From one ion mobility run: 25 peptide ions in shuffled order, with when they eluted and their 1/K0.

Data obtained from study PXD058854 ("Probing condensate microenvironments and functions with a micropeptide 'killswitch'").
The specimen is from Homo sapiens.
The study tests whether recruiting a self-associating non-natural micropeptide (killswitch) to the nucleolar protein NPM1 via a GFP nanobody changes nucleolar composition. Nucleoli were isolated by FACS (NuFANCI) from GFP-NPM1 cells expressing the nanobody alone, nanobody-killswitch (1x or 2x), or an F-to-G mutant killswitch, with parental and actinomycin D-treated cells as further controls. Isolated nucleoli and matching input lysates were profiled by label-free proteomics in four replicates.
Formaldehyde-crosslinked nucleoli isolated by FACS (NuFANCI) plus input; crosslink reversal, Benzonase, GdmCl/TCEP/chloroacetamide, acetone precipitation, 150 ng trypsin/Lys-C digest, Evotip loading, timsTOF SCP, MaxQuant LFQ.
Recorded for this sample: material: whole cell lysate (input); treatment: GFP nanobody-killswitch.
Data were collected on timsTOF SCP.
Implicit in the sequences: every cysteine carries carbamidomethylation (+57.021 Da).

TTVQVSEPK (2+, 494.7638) RT 15.5 min; 1/K0 = 0.847
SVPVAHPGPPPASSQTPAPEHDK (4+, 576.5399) RT 18.0 min; 1/K0 = 0.931
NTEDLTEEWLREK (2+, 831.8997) RT 36.0 min; 1/K0 = 1.105
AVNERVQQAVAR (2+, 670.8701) RT 14.6 min; 1/K0 = 1.006
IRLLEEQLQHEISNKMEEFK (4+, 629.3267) RT 42.5 min; 1/K0 = 0.873
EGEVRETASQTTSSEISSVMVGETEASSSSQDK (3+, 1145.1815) RT 33.8 min; 1/K0 = 1.104
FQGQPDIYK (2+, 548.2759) RT 22.4 min; 1/K0 = 0.890
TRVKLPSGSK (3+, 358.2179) RT 12.2 min; 1/K0 = 0.696
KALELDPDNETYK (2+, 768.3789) RT 23.7 min; 1/K0 = 1.024
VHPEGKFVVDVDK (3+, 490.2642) RT 22.4 min; 1/K0 = 0.788
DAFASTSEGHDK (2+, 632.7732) RT 12.2 min; 1/K0 = 0.937
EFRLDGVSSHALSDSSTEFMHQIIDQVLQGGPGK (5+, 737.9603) RT 61.4 min; 1/K0 = 0.971
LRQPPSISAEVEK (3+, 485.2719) RT 22.7 min; 1/K0 = 0.823
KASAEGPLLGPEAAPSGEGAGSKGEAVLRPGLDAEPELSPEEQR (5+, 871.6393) RT 37.6 min; 1/K0 = 1.119
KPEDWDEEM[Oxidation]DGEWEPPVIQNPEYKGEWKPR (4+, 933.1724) RT 39.0 min; 1/K0 = 1.106
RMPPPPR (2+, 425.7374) RT 11.7 min; 1/K0 = 0.819
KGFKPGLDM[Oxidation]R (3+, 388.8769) RT 19.7 min; 1/K0 = 0.720
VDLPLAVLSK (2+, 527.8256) RT 46.3 min; 1/K0 = 0.858
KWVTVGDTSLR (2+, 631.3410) RT 27.6 min; 1/K0 = 0.948
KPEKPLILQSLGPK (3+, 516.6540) RT 30.9 min; 1/K0 = 0.852
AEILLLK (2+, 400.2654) RT 38.6 min; 1/K0 = 0.766
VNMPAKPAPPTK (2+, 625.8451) RT 17.5 min; 1/K0 = 0.945
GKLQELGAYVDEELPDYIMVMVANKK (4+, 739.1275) RT 59.9 min; 1/K0 = 0.956
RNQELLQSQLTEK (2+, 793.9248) RT 23.2 min; 1/K0 = 1.034
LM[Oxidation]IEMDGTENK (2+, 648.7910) RT 29.7 min; 1/K0 = 0.933